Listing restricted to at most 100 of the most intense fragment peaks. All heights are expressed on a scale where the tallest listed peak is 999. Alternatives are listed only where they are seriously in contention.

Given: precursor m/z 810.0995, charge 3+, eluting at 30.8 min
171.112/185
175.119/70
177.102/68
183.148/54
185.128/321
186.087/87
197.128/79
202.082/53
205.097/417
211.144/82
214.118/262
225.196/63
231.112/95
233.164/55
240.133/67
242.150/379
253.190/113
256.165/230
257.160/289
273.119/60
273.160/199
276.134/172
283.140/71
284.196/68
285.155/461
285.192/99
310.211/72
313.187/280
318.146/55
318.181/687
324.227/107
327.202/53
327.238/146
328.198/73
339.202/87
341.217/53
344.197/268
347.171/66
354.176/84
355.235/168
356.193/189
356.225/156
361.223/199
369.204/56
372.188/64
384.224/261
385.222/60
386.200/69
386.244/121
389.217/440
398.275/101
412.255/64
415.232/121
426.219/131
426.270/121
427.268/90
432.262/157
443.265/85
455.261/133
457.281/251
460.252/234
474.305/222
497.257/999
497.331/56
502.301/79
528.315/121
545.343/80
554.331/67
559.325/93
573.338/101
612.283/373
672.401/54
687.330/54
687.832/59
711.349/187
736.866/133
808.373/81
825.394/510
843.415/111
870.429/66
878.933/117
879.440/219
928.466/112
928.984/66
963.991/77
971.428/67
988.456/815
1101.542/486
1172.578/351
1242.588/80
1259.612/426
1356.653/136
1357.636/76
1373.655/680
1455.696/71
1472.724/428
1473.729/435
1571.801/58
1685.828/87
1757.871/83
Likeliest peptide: FGLALAVAGGVVNSALYNVDAGH[Carbamidomethyl]R
How sure: fair
Observed mass: 2427.277 Da
Assignments: int(GL) at 171.112, y1 at 175.119, a2 at 177.102, int(LA) at 185.128, int(AGG) at 186.087, int(NS) at 202.082, b2 at 205.097, int(VN) at 214.118, int(GLA) at 242.150, int(ALA) at 256.165, int(NSA) at 273.119, int(LAV) at 284.196, int(VAGG) at 285.155, int(VVN) at 313.187, b3 at 318.181, y6-H2O^2+ at 347.171, int(GLAL) at 355.235, a4 at 361.223, int(VNSA) at 372.188, int(NSAL) at 386.200, b4 at 389.217, y3 at 426.219, a5 at 474.305, y4 at 497.257, b5 at 502.301, a6 at 545.343, b6 at 573.338, y5 at 612.283, b7 at 672.401, y12^2+ at 687.330, y12^2+ iso1 at 687.832, y6 at 711.349, y13^2+ at 736.866, y7-NH3 at 808.373, y7 at 825.394, y16^2+ at 843.415, y17-NH3^2+ at 870.429, y17^2+ at 878.933, y17^2+ iso1 at 879.440, y18^2+ at 928.466, y19^2+ at 963.991, y8-NH3 at 971.428, y8 at 988.456, y9 at 1101.542, y10 at 1172.578, y11-NH3 at 1242.588, y11 at 1259.612, y12 at 1373.655, y13-NH3 at 1455.696, y13 at 1472.724, y13 iso1 at 1473.729, y14 at 1571.801, y16 at 1685.828

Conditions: The biological material was derived from Homo sapiens. Sample details: run type: fraction series; strain: 143B osteosarcoma-derived cybrid; genotype: lacking mitochondrial MT-CO1 (Cox1); extract: blue-native gel slice, in-gel tryptic digest; fraction: 37. Proteins were cut into peptides with trypsin. Fragmentation by HCD; spectra measured on Q Exactive.